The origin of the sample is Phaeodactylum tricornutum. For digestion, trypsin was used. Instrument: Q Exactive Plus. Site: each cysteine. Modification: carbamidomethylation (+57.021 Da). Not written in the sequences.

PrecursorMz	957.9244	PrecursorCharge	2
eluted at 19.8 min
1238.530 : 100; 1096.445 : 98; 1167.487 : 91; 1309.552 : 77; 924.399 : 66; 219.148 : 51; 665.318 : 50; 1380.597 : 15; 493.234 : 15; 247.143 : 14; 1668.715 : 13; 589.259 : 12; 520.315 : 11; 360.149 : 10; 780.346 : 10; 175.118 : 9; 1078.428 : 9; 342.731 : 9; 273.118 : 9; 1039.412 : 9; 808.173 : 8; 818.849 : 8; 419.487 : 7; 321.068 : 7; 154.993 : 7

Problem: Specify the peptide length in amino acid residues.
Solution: Peptide length = 21 residues.

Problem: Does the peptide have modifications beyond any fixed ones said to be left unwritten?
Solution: Negative.

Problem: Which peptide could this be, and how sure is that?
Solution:
1. FVSSNAAAAGDGSDTASSSGR, 99%

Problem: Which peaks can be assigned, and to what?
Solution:
m/z 1238.530: y(14)
m/z 1096.445: y(12)
m/z 1167.487: y(13)
m/z 1309.552: y(15)
m/z 924.399: y(10)
m/z 219.148: a(2)
m/z 665.318: y(7)
m/z 1380.597: y(16)
m/z 493.234: y(5)
m/z 247.143: b(2)
m/z 1668.715: y(19)
m/z 589.259: b(6)-NH3
m/z 360.149: int SSNA
m/z 780.346: y(8)
m/z 175.118: y(1)
m/z 1078.428: y(12)-H2O
m/z 273.118: int SNA
m/z 1039.412: y(11)

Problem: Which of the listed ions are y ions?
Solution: y1, y5, y7, y8, y10, y11, y12, y13, y14, y15, y16 and y19.